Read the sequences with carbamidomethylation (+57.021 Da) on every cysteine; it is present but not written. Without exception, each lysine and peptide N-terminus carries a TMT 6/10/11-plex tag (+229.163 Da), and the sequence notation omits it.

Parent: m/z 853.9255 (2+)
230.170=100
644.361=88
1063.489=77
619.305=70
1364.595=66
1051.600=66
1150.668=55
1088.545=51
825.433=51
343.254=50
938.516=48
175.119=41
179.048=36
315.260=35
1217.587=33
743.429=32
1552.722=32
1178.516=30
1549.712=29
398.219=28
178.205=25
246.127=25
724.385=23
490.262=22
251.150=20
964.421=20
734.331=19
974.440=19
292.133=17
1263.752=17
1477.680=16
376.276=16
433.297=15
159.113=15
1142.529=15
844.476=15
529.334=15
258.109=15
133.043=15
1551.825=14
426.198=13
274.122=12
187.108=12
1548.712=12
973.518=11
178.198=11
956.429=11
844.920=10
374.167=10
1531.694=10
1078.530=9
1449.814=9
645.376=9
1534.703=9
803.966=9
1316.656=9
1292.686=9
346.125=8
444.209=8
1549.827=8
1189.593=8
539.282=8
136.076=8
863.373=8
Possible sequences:
1) LWDVTEDEVSER	99%
Molecular formula: C71[13C]4H116N17[15N]O27
Error: +0.2 ppm
Matched intensity: 53%
Bonds covered: 10 of 11
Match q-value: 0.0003
Protein: Protein odr-4 homolog (Odr4, Q4PJX1)
Residues: 124-135
Organism: Mus musculus
Measured neutral mass: 1705.836 Da
Order taken from the database: S10-E11
Fragment matches: 175.119 (y1 +R) | 490.262 (y4 +VSE) | 619.305 (y5 +E) | 734.331 (y6 +D) | 863.373 (y7 +E) | 964.421 (y8 +T) | 1063.489 (y9 +V) | 1178.516 (y10 +D) | 1364.595 (y11 +W) | 343.254 (b1 +L) | 529.334 (b2 +W) | 644.361 (b3 +D) | 743.429 (b4 +V) | 844.476 (b5 +T) | 973.518 (b6 +E) | 1088.545 (b7 +D) | 1217.587 (b8 +E) | 1316.656 (b9 +V) | 374.167 (y3-NH3) | 315.260 (a1) | 1189.593 (a8) | 844.920 (precursor-H2O++) | 159.113 (int VS-CO) | 187.108 (int VS) | 346.125 (int TED) | 230.170 (whole tag)

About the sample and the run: Sample source (organism): Mus musculus. Liver lysed in 8 M urea/TEAB, digested with LysC and trypsin, TMT 10-plex labelled, basic pH reverse-phase fractionation into 24 fractions, each run 2 h on Easy nLC 1200 with Orbitrap Fusion Lumos, HCD MS2. The sample: run type: fraction series; material: liver; genotype: Hlcs floxed; time: 24 h fasted; tmt mix: eGFP-injected control and iCre-injected Hlcs liver knockout; fraction: 17. The digesting enzyme was trypsin. The instrument in this experiment was Orbitrap Fusion Lumos; ions were fragmented by HCD.